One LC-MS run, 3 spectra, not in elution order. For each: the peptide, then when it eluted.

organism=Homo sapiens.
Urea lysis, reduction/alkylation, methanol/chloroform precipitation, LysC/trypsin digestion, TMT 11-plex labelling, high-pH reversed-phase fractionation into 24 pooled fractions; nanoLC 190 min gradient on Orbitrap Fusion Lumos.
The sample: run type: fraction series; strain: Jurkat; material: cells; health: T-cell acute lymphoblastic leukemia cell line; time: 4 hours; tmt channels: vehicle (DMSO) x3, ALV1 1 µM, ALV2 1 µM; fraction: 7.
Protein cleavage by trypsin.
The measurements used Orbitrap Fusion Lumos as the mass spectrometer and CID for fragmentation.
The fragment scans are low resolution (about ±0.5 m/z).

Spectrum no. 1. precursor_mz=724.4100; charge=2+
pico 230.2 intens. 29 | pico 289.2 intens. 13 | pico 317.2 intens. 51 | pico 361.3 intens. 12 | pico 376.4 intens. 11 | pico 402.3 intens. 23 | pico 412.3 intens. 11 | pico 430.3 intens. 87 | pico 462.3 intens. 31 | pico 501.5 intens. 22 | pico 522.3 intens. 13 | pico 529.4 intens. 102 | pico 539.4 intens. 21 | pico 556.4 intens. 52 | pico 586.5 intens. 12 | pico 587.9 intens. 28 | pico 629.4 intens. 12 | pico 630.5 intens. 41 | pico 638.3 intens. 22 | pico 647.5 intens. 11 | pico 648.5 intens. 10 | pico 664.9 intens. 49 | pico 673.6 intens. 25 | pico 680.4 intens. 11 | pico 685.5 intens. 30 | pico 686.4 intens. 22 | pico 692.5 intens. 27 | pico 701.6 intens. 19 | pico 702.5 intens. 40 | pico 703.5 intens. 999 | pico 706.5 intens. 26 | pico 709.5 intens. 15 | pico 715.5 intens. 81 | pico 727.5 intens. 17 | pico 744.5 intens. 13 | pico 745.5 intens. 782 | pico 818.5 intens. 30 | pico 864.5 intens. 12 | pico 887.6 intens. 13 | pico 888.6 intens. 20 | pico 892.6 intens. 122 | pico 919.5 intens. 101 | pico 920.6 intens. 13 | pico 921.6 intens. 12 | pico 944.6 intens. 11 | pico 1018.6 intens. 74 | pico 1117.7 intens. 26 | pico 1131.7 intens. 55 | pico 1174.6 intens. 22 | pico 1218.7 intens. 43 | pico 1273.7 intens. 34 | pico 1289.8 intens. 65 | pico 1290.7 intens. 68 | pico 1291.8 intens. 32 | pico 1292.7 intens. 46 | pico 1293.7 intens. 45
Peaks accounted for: 289.2 is a1, 317.2 is b1, 402.3 is a2, 412.3 is b2-H2O, 430.3 is b2, 501.5 is a3, 529.4 is b3, 539.4 is y5-NH3, 556.4 is y5, 630.5 is b4, 685.5 is y6-H2O, 703.5 is y6, 715.5 is parent-H2O 2+, 727.5 is b5-H2O, 745.5 is b5, 818.5 is y7, 892.6 is b6, 919.5 is y8, 920.6 is y8 isotope, 1018.6 is y9, 1117.7 is b8, 1131.7 is y10, 1174.6 is b9, 1273.7 is b10
Top candidate: (+229.16)-SLVTDFPQGVR
Confidence in the match: 0.99
Recorded at 100.5 min

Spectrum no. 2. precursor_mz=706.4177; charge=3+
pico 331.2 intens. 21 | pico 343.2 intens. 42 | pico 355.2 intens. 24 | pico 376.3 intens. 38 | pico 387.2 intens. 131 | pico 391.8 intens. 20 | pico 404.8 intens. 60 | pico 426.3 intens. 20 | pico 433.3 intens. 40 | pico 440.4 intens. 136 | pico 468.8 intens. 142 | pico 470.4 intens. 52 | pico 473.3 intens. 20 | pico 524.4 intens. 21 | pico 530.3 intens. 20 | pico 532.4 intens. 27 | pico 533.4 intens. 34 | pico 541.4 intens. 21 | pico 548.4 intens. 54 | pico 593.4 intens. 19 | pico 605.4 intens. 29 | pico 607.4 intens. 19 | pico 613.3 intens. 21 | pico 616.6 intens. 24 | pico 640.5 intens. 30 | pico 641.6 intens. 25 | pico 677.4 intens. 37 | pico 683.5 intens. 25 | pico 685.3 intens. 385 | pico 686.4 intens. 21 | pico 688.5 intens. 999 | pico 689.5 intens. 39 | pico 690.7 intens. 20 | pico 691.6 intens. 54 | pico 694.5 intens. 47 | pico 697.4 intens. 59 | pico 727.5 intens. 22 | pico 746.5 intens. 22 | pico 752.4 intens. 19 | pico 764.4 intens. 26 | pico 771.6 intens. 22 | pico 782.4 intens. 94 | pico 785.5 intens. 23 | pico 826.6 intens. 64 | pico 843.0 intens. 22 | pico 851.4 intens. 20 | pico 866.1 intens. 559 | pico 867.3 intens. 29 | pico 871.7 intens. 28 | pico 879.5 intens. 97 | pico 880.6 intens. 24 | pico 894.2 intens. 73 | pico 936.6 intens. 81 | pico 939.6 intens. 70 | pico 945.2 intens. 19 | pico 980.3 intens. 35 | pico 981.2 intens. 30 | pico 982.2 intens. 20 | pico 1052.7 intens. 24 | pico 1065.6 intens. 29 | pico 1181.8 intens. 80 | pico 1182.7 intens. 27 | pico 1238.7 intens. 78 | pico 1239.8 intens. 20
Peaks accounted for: 331.2 is b1, 343.2 is y4 2+, 376.3 is y1, 391.8 is y5 2+, 433.3 is y2, 440.4 is y6 2+, 468.8 is y7 2+, 533.4 is y8 2+, 541.4 is b3, 548.4 is y3, 640.5 is b4, 685.3 is y4, 686.4 is y4 isotope, 727.5 is b5, 764.4 is y5-H2O, 782.4 is y5, 785.5 is b13 2+, 826.6 is b6, 843.0 is b14 2+, 871.7 is b15 2+, 879.5 is y6, 880.6 is y6 isotope, 894.2 is y15 2+, 936.6 is y7, 939.6 is b7, 1052.7 is b8, 1065.6 is y8, 1181.8 is b9, 1182.7 is b9 isotope, 1238.7 is b10, 1239.8 is b10 isotope
Top candidate: (+229.16)-TPLVSVLLEGPPHS(+27.99)GK(+229.16)
Confidence in the match: 0.90
Recorded at 174.8 min

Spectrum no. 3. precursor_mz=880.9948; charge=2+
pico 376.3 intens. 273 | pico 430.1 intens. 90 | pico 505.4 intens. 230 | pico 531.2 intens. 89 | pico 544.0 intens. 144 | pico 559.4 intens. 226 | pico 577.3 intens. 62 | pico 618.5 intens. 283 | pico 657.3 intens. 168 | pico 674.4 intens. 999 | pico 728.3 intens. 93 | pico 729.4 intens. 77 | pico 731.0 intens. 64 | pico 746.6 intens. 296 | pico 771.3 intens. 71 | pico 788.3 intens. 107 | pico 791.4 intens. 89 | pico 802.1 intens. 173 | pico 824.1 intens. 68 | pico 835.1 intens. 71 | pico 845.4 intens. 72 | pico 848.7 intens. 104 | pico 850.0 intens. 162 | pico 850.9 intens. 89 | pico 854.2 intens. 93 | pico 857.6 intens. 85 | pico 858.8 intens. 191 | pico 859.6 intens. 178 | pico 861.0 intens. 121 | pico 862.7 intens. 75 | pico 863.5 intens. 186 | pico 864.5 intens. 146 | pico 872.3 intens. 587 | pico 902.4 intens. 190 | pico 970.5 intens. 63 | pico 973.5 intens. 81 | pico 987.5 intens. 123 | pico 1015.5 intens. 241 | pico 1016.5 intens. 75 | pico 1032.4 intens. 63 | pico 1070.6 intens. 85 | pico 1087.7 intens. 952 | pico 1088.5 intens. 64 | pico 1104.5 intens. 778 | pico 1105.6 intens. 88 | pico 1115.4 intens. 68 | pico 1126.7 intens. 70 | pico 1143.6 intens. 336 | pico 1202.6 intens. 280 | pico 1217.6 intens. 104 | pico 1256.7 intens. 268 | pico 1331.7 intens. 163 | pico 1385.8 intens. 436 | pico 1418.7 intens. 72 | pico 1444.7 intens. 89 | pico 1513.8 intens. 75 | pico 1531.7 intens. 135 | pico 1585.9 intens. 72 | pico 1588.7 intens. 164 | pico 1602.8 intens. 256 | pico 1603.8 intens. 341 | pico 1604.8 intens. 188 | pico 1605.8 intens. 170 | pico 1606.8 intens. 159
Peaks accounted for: 376.3 is y1, 505.4 is y2, 531.2 is a3, 559.4 is b3, 618.5 is y3, 657.3 is b4-NH3 or y9-H2O 2+, 674.4 is b4, 746.6 is y4, 771.3 is b5-NH3, 859.6 is y5, 872.3 is parent-H2O 2+, 902.4 is b6, 973.5 is y6, 1015.5 is b7, 1016.5 is b7 isotope, 1070.6 is y7-NH3, 1087.7 is y7, 1126.7 is b8-NH3, 1143.6 is b8, 1202.6 is y8, 1256.7 is b9, 1331.7 is y9, 1385.8 is b10, 1444.7 is y10
Top candidate: (+229.16)-SLEDNNLQLEK(+229.16)
Confidence in the match: 0.99
Recorded at 86.9 min